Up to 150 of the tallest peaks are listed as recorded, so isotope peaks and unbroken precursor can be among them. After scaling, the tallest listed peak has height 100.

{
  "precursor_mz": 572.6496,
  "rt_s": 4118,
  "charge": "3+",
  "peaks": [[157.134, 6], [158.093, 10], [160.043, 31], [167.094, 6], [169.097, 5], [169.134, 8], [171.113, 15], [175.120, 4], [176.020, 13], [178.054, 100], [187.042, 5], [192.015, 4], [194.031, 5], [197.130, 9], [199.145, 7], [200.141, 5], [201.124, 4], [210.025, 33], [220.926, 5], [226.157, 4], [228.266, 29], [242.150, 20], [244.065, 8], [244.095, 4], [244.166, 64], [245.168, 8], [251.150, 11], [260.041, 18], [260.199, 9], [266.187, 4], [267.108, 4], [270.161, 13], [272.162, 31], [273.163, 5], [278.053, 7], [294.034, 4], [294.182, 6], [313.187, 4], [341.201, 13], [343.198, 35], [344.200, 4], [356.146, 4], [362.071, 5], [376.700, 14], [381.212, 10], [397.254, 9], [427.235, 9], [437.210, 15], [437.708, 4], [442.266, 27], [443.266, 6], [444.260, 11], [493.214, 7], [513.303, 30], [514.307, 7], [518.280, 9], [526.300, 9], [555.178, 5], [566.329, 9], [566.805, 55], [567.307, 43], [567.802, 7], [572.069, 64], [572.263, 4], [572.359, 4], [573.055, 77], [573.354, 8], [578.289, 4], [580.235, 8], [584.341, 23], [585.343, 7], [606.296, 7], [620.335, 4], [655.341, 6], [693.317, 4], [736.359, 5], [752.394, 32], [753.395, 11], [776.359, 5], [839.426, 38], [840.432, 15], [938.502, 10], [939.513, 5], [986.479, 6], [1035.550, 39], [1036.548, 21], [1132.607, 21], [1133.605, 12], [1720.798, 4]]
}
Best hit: (cam)-TLAVAAPPVSPEEHLK
Posterior probability: 75%
Precursor neutral mass: 1714.927 Da
Fragment matches: 169.10 = AP internal, 169.13 = PV-CO internal, 171.11 = AV internal, 197.13 = PV internal, 242.15 = AVA internal, 244.17 = a2, 245.17 = a2 iso1, 251.15 = HL internal, 260.20 = y2, 267.11 = EH internal, 272.16 = b2, 273.16 = b2 iso1, 294.18 = PPV internal, 313.19 = AVAA internal, 343.20 = b3, 344.20 = b3 iso1, 356.15 = PEE internal, 376.70 = y6²⁺, 381.21 = PPVS internal, 397.25 = y3, 442.27 = b4, 443.27 = b4 iso1, 513.30 = b5, 514.31 = b5 iso1, 518.28 = y9²⁺, 526.30 = y4, 566.33 = b6-H2O, 566.81 = y10²⁺, 567.31 = y10²⁺ iso1, 584.34 = b6, 585.34 = b6 iso1, 655.34 = y5, 752.39 = y6, 753.40 = y6 iso1, 839.43 = y7, 840.43 = y7 iso1, 938.50 = y8, 939.51 = y8 iso1, 1035.55 = y9, 1036.55 = y9 iso1, 1132.61 = y10, 1133.61 = y10 iso1

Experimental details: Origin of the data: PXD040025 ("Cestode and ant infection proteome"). The sample was prepared from Temnothorax nylanderi. Haemolymph in ammonium bicarbonate, reduced (DTT), alkylated (iodoacetamide), LysC/trypsin digested, C18 StageTip; nanoLC 50 cm C18, 90 min gradient, Orbitrap Exploris 480 Top20 DDA with HCD. The digesting enzyme was trypsin. Fragmentation was done with HCD.